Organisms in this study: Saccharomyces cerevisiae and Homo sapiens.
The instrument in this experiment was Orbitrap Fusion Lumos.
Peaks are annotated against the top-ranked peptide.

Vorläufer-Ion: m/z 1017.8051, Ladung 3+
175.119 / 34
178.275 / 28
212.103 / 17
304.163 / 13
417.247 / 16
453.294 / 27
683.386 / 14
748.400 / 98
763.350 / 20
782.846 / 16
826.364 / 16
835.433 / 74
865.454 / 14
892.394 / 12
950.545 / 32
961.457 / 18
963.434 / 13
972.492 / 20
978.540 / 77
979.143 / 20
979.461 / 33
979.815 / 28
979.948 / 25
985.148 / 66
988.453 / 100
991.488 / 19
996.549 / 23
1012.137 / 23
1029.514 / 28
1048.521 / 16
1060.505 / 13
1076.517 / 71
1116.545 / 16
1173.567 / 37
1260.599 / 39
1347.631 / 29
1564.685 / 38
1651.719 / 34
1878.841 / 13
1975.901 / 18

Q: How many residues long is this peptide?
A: 29 residues long.

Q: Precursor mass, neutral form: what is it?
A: Evaluating 3 × (m/z − 1.00728) gives 3050.393 Da.

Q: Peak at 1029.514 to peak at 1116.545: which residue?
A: A gap of 87.031 fits serine (S), residue mass 87.032.

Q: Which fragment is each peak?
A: y1 (175.119) | y2 (304.163) | y3 (417.247) | y6 (748.400) | y7 (835.433) | y8 (972.492) | y9 (1029.514) | y10 (1116.545) | y12 (1260.599) | y13 (1347.631) | y15 (1564.685) | y15(2+) (782.846) | y16 (1651.719) | y16(2+) (826.364) | y20 (1975.901) | y20(2+) (988.453) | b6 (763.350) | b7 (892.394) | b8 (963.434) | b9 (1076.517) | b10 (1173.567) | b18 (1878.841) | y20-17(2+) (979.948) | b4-98 (453.294) | b8-98 (865.454) | b9-98 (978.540) | a9 (1048.521) | p-98(3+) (985.148) | p-17(3+) (1012.137) | internal PGG (212.103)

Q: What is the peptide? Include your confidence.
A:
1) VKRS[Phospho]PDEALPGGLSGC[Carbamidomethyl]SSGSGHSPYALER: 99%

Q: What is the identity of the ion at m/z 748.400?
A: What appears at m/z 748.400 is y6, namely the last 6 residues (PYALER), charge 1+.

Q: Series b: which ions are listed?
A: b6, b7, b8, b9, b10 and b18.

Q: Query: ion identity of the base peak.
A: m/z 988.453 = y20(2+); the last 20 residues (PGGLSGCSSGSGHSPYALER), charge 2+.

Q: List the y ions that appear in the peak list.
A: y1, y2, y3, y6, y7, y8, y9, y10, y12, y13, y15, y16 and y20.